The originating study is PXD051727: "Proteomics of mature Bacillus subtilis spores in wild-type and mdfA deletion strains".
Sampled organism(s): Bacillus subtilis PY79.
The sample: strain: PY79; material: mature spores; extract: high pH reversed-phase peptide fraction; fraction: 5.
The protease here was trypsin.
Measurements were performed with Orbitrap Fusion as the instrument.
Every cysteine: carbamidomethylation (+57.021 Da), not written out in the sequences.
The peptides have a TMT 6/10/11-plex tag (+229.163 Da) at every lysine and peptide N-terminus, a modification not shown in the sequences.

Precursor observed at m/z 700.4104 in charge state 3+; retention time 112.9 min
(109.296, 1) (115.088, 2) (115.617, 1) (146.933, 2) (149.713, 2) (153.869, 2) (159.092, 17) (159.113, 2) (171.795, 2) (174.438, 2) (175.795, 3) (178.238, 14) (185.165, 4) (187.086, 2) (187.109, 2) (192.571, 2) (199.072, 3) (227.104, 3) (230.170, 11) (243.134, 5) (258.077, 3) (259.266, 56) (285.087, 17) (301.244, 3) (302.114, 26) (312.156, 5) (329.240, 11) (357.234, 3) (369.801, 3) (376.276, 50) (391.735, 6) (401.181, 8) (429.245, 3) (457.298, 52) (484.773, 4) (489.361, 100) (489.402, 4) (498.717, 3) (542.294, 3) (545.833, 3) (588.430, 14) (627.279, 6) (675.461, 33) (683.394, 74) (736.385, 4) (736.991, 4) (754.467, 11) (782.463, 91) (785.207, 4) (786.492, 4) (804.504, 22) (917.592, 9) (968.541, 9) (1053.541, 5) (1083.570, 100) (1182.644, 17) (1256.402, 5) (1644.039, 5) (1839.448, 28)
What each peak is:
* 376.28 = y1
* 489.36 = y2
* 588.43 = y3
* 675.46 = y4
* 804.50 = y5
* 917.59 = y6
* 329.24 = b1
* 457.30 = b2
* 683.39 = b4
* 782.46 = b5
* 968.54 = b6
* 1083.57 = b7
* 1182.64 = b8
* 786.49 = y5-H2O
* 301.24 = a1
* 754.47 = a5
* 159.11 = int(SV-CO)
* 187.11 = int(SV)
* 227.10 = int(PE)
* 243.13 = int(LE)
* 302.11 = int(WD)
* 401.18 = int(VWD)
* 627.28 = int(PEVWD)
* 159.09 = Imm-W
* 230.17 = intact tag
Top hit: VQPEVWDVLESVIK (firm)
Elemental formula: C92[13C]8H161N19[15N]2O27 | Calculated monoisotopic mass: 2098.2080 Da | Mass error: +0.7 ppm | Intensity explained: 76% | Bond coverage: 12 of 13 | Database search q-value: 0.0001 | From protein: DNA-directed RNA polymerase subunit beta' (rpoC, P37871) | Precursor neutral mass: 2098.209 Da